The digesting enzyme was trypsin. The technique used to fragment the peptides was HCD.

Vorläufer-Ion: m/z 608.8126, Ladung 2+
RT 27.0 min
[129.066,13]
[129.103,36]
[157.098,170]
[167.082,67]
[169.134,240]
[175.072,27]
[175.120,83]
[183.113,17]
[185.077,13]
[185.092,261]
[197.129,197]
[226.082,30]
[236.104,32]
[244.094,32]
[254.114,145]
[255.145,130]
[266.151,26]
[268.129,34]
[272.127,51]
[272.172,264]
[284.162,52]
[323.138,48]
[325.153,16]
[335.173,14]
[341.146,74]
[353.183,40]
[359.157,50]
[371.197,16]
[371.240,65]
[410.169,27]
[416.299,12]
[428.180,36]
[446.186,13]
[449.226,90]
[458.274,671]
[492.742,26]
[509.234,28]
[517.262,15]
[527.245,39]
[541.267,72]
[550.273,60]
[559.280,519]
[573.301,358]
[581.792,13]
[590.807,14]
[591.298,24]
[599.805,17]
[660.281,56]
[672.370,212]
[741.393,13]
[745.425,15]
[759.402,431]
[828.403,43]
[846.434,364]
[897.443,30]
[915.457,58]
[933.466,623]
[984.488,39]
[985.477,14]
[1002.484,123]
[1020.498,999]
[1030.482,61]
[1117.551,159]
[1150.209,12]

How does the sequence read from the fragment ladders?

The precursor appears at m/z 608.8126 with charge 2+; its neutral mass is 1215.611 Da.

y series, C-terminal end first, starting from the mass of water plus a proton (19.018):
y1 175.120: +156.102 = R
y2 272.172: +97.052 = P
y3 371.240: +99.068 = V
y4 458.274: +87.034 = S
y5 573.301: +115.027 = D
y6 672.370: +99.069 = V
y7 759.402: +87.032 = S
y8 846.434: +87.032 = S
y9 933.466: +87.032 = S
y10 1020.498: +87.032 = S
y11 1117.551: +97.053 = P
Last y -> MH+ (whole peptide): 99.07 = V

b ladder as read from the N-terminus, with a proton (1.007) as the base:
b2 197.129: +196.122 = possibly P + V (order not shown)
b3 284.162: +87.033 = S
b4 371.197: +87.035 = S

It matches VPSSSSVDSVPR, which is 1215.610 Da by calculation.

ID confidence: 99%
Marked peaks: {"175.120": "y1", "272.172": "y2", "371.240": "y3", "458.274": "y4", "573.301": "y5", "672.370": "y6", "759.402": "y7", "846.434": "y8", "933.466": "y9", "1020.498": "y10", "1117.551": "y11", "559.280": "y11++", "197.129": "b2", "284.162": "b3", "371.197": "b4", "255.145": "y2-NH3", "741.393": "y7-H2O", "915.457": "y9-H2O", "1002.484": "y10-H2O", "550.273": "y11-H2O++", "266.151": "b3-H2O", "353.183": "b4-H2O", "527.245": "b6-H2O", "169.134": "a2", "599.805": "parent-H2O++", "157.098": "internal PS-CO", "167.082": "internal PS-H2O", "175.072": "internal SS", "185.092": "internal PS", "254.114": "internal PSS-H2O", "272.127": "internal PSS", "359.157": "internal PSSS"}